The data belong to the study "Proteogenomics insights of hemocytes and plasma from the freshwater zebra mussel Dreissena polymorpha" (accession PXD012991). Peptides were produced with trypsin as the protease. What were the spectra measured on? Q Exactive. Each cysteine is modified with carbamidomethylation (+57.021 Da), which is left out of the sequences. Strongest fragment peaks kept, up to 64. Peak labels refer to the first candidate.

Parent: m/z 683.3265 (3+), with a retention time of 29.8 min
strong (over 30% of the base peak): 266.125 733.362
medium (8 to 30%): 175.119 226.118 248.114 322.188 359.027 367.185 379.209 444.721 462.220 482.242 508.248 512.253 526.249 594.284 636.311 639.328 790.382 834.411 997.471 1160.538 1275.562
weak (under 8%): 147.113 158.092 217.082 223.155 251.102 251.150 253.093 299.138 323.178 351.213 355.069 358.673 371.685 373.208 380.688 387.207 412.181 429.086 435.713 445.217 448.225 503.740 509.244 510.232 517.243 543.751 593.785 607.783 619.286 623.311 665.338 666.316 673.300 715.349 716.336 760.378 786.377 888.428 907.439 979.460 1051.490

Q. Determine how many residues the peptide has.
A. Number of residues: 17.

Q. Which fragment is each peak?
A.
175.119	y1 +R
322.188	y2 +F
226.118	y3^2 +E
508.248	y4 +G
636.311	y5 +Q
733.362	y6 +P
367.185	y6^2
834.411	y7 +T
997.471	y8 +Y
1160.538	y9 +Y
1275.562	y10 +D
266.125	b3 +GAH
379.209	b4 +I
387.207	b7^2 +KEH
888.428	b8 +D
444.721	b8^2
1051.490	b9 +Y
526.249	b9^2
607.783	b10^2 +Y
158.092	y1-NH3
619.286	y5-NH3
715.349	y6-H2O
716.336	y6-NH3
358.673	y6-NH3^2
979.460	y8-H2O
248.114	b3-H2O
435.713	b8-H2O^2
517.243	b9-H2O^2
351.213	a4
223.155	internal HI-CO
251.150	internal HI
253.093	internal HD
412.181	internal PQGE
510.232	internal KEHD

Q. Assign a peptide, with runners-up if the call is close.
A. GAHIKEHDYYTPQGEFR
Assignment confidence: secure